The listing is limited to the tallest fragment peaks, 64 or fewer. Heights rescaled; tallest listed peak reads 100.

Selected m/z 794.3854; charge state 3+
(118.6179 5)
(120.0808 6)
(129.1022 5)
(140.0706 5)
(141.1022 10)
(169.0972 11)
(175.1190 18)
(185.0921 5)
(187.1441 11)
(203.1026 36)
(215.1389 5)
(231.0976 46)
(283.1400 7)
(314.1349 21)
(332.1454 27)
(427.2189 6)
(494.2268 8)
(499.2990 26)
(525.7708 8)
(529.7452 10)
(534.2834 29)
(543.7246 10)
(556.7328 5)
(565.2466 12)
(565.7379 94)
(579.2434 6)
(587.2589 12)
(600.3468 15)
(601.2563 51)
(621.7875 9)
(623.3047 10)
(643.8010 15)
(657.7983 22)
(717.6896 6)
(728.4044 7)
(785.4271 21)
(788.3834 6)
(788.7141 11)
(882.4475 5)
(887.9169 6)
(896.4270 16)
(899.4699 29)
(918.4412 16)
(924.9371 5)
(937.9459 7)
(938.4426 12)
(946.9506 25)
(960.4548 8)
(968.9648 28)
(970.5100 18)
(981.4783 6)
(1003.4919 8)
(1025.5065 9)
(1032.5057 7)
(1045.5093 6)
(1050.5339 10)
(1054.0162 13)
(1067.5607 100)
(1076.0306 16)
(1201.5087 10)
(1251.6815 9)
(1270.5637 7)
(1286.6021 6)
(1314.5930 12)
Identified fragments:
- 175.1190: y1
- 499.2990: y4
- 600.3468: y5
- 728.4044: y6
- 785.4271: y7
- 899.4699: y8
- 970.5100: y9
- 1067.5607: y10
- 534.2834: y10^2
- 1251.6815: y12
- 918.4412: y17^2
- 968.9648: y18^2
- 1025.5065: y19^2
- 1076.0306: y20^2
- 717.6896: y20^3
- 231.0976: b2
- 332.1454: b3
- 1201.5087: b11
- 1314.5930: b12
- 882.4475: y8-NH3
- 1050.5339: y10-NH3
- 525.7708: y10-NH3^2
- 314.1349: b3-H2O
- 427.2189: b4-H2O
- 203.1026: a2
- 1286.6021: a12
- 788.3834: parent-H2O^3
- 788.7141: parent-NH3^3
- 141.1022: int. PA-CO
- 169.0972: int. PA
- 187.1441: int. TI-CO
- 215.1389: int. TI
- 283.1400: int. PAN
- 120.0808: F immonium
Proposed peptide: TETITGFQVDAIPANGQTPVQR with a calcium ion in place of two protons (+37.947 Da); the site is not settled (fairly confident)
Protein match: Fibronectin (Fn1, P11276); Organism: Mus musculus; Precursor neutral mass: 2380.134 Da

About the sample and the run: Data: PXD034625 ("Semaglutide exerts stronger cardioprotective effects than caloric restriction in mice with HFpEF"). Sample: Mus musculus. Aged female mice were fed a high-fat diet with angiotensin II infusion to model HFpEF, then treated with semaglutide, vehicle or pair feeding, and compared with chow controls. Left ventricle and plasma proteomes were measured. The peptides come from proteins digested with trypsin. Tandem mass spectra were obtained by HCD.